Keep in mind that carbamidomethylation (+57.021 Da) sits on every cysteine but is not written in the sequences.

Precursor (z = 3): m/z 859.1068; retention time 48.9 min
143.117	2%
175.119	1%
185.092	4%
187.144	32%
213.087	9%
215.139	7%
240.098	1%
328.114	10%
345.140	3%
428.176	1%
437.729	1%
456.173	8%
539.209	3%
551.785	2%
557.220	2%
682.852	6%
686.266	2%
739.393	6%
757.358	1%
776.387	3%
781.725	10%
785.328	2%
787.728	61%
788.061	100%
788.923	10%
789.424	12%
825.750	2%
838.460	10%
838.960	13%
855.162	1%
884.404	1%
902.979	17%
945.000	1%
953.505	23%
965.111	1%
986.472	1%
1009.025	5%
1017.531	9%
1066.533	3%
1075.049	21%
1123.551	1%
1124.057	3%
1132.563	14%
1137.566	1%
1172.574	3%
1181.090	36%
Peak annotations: 175.119 (y1 +R), 437.729 (y8^2), 551.785 (y10^2 +VE), 682.852 (y12^2 +YV), 739.393 (y13^2 +I), 788.923 (y14^2 +V), 838.460 (y15^2 +V), 902.979 (y16^2 +E), 953.505 (y17^2 +T), 1017.531 (y18^2 +Q), 1075.049 (y19^2 +D), 1132.563 (y20^2 +D), 1181.090 (y21^2 +P), 787.728 (y21^3), 215.139 (b2 +TL), 986.472 (y9-NH3), 945.000 (y17-NH3^2), 1009.025 (y18-NH3^2), 1066.533 (y19-NH3^2), 1123.551 (y20-H2O^2), 1124.057 (y20-NH3^2), 1172.574 (y21-NH3^2), 187.144 (a2), 185.092 (int(SP)), 213.087 (int(PD)), 328.114 (int(PDD)), 345.140 (int(DQT)), 456.173 (int(PDDQ)), 557.220 (int(PDDQT)), 686.266 (int(PDDQTE)), 788.061 (y21^3 iso1), 789.424 (y14^2 iso1), 838.960 (y15^2 iso1)
ID: TLPDDQTEVVIYVVERSPNGTSR 0.99
Modified residues: none
Chemical formula: C110H179N31O40
Calculated mass: 2574.2926 Da
Error: +2.3 ppm
Share of listed intensity explained: 94%
Taxon: Homo sapiens
Precursor neutral mass: 2574.299 Da
Order taken from the database: T1-L2, Y12-V13, V14-E15, R16-S22

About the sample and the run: The sample was sourced from Homo sapiens. Enzymatic digestion was performed using trypsin. The peptide ions were fragmented by HCD.